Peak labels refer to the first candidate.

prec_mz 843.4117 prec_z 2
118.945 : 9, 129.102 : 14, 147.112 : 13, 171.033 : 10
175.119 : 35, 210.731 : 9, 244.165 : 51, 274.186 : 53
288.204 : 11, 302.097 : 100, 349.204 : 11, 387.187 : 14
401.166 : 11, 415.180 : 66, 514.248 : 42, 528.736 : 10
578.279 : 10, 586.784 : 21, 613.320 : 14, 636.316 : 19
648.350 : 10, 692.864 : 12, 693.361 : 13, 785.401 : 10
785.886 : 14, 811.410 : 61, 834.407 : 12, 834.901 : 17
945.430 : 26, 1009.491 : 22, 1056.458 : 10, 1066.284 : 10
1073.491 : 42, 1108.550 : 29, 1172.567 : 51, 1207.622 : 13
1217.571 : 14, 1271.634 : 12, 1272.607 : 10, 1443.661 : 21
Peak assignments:
302.097: b3
415.180: b4
811.410: prec-CH4SO++
1172.567: y9
1073.491: y8
514.248: b5
175.119: y1
945.430: y7
1009.491: y8-CH4SO
586.784: y9++
636.316: y10++
834.901: prec-NH3++
387.187: a4
613.320: b6
785.886: y13++
693.361: y11++ isotope
834.407: prec-H2O++
692.864: y11++
1271.634: y10
288.204: y2
785.401: y6
1056.458: y8-NH3
648.350: y5
528.736: y8-NH3++
578.279: y9-NH3++
Sequence: DGEIVVQC(cam)HNM(ox)VLR, probability 99%
Molecular formula: C69H116N22O23S2
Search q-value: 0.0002
Measured neutral mass: 1684.809 Da

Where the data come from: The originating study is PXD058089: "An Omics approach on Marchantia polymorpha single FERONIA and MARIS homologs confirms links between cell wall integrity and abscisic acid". The analysed material came from Marchantia polymorpha. The sample: run type: fraction series; material: thallus with rhizoids; pooled conditions: Tak-1, Tak-2, Mpfer-1, Mpmri-1; extract: strong cation exchange fractionation; fraction: SCX fraction 7. Cleavage enzyme: trypsin. Acquisition details: instrument Q Exactive Plus, fragmentation HCD.